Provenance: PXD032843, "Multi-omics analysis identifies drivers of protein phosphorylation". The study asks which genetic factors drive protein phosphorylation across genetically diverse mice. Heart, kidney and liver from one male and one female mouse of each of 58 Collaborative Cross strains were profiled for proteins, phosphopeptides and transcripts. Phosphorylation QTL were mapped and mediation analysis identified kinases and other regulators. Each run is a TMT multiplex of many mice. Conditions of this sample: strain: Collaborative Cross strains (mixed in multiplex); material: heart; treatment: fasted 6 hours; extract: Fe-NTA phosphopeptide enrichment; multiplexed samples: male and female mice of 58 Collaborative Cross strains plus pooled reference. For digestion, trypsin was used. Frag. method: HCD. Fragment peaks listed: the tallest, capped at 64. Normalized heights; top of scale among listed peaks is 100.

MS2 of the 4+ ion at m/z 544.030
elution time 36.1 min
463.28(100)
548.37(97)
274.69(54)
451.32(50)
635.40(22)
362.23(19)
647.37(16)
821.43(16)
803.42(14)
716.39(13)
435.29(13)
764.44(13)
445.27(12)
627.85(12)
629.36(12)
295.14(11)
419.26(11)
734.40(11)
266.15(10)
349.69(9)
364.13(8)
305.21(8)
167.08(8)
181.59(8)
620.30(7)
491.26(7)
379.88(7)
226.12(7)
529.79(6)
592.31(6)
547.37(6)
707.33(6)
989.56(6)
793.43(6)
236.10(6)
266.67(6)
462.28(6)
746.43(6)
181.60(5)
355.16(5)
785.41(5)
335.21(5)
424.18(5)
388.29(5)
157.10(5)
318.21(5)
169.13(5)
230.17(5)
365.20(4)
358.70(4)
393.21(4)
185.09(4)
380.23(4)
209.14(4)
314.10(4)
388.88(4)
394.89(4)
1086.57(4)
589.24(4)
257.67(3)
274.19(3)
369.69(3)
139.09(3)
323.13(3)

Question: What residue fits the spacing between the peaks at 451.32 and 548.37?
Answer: gap=97.05; residue=proline (P); residue mass=97.05

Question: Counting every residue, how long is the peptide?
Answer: Peptide length = 15 residues.

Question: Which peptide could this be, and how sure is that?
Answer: (+304.21)-GTPSSSPVS(+79.97)PQESPK(+304.21) (prob. 99%)

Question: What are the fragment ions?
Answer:
451.32	y1
548.37	y2
274.69	y2^2+
635.40	y3
318.21	y3^2+
764.44	y4
989.56	y6
362.23	b1
463.28	b2
647.37	b4
734.40	b5
821.43	b6
746.43	y4-H2O
529.79	y7-H3PO4^2+
627.85	y9-H3PO4^2+
445.27	b2-H2O
629.36	b4-H2O
716.39	b5-H2O
803.42	b6-H2O
1086.57	b9-H3PO4
435.29	a2
793.43	a6
157.10	PS-CO internal
167.08	PS-H2O internal
185.09	PS internal
226.12	PQ internal
355.16	PQE internal
364.13	PVS(+79.97) internal
589.24	PVS(+79.97)PQ internal
305.21	cleaved tag

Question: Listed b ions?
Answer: b1, b2, b4, b5 and b6.

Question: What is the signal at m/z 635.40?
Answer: The annotation at m/z 635.40 is y3, which stands for the last 3 residues (SPK), charge 1+.